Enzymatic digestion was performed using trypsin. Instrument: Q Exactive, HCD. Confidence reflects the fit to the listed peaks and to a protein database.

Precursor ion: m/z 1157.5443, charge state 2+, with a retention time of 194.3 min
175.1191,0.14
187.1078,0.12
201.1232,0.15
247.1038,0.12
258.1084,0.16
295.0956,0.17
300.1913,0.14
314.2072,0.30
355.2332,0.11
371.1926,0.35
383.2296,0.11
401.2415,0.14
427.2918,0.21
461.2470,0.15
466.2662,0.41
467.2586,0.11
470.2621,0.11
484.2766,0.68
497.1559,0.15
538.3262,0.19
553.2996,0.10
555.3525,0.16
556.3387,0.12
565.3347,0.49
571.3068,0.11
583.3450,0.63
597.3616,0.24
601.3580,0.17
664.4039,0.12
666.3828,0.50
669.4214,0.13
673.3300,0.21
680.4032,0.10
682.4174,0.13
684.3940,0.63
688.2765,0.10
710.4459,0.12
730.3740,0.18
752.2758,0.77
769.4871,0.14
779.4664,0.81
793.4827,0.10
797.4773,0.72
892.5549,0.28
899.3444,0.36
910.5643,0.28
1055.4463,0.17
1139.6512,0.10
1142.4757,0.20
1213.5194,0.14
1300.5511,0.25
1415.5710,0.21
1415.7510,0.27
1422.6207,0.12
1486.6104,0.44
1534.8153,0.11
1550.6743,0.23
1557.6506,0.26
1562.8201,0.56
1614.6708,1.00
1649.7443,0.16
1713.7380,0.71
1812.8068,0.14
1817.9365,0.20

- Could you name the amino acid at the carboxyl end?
  E = glutamate.

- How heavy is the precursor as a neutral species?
  Mass (neutral) 2313.074 Da, computed as (m/z − 1.00728) × 2.

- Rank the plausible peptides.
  {"SVITTVVGAADSASRFPSASDM(ox)E": "99%"}

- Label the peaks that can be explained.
  1614.67 y16, 752.28 y7, 1713.74 y17, 484.28 b5-H2O, 583.35 b6-H2O, 1562.82 b16, 1486.61 y14, 899.34 y8, 314.21 int(VIT), 1415.75 b15, 1557.65 y15, 1300.55 y12, 1550.67 y16-CH4SO, 1415.57 y13, 1817.94 b19, 1142.48 y10, 295.10 y2, 1055.45 y9, 601.36 b6, 258.11 int(AAD), 1649.74 y17-CH4SO, 201.12 int(TV), 497.16 y4, 1812.81 y18, 300.19 b3, 401.24 b4, 1213.52 y11, 682.42 b7-H2O, 187.11 b2, 1422.62 y14-CH4SO, 383.23 b4-H2O, 1534.82 a16, 688.28 y7-CH4SO

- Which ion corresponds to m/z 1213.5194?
  m/z 1213.5194 is labelled y11, which refers to the last 11 residues (ASRFPSASDME), charge 1+.